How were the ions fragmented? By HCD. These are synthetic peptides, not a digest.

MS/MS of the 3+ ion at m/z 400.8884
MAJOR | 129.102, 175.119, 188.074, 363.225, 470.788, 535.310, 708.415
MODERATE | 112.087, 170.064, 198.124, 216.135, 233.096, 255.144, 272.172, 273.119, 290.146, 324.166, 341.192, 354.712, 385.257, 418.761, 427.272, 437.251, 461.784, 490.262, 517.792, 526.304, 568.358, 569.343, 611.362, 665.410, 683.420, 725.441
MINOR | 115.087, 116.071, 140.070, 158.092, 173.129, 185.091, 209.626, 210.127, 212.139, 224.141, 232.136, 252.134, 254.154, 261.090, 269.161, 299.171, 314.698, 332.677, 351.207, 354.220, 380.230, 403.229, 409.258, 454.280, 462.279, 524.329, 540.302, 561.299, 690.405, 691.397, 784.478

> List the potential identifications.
{"MESKPSRIPR": "confident, 99%"}

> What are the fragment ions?
175.119 is y1; 272.172 is y2; 385.257 is y3; 314.698 is y5++; 725.441 is y6; 363.225 is y6++; 427.272 is y7++; 470.788 is y8++; 535.310 is y9++; 261.090 is b2; 158.092 is y1-NH3; 255.144 is y2-NH3; 524.329 is y4-NH3; 611.362 is y5-NH3; 708.415 is y6-NH3; 354.220 is y6-H2O++; 354.712 is y6-NH3++; 418.761 is y7-NH3++; 461.784 is y8-H2O++; 462.279 is y8-NH3++; 526.304 is y9-H2O++; 233.096 is a2; 185.091 is int. PS; 198.124 is int. SK-H2O; 216.135 is int. SK; 341.192 is int. PSR; 454.280 is int. PSRI; 112.087 is imm. R-NH3

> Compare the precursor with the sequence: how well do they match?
-0.9 ppm, based on a calculated m/z of 400.8888.